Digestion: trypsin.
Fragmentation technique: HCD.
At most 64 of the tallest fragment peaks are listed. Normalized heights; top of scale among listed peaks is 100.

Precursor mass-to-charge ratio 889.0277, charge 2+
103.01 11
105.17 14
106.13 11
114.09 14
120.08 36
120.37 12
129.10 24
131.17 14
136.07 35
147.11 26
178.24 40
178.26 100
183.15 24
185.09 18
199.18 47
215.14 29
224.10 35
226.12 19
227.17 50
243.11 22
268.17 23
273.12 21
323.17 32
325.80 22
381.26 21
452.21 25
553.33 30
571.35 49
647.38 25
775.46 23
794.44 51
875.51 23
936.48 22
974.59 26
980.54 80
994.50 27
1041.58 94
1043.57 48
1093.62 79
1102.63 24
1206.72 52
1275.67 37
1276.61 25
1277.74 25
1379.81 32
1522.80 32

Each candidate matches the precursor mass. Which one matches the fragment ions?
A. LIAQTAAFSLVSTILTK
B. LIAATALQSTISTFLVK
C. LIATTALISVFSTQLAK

C
Totals of matched b and y ions: 2 for A, 2 for B and 9 for C.

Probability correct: 99%
Assigned peaks: 120.08 [imm F], 129.10 [y1-H2O], 147.11 [y1], 199.18 [a2], 227.17 [b2], 553.33 [b6-H2O], 571.35 [b6], 647.38 [y6], 794.44 [y7], 875.51 [y8-H2O], 980.54 [y9], 1093.62 [y10], 1206.72 [y11], 1277.74 [y12]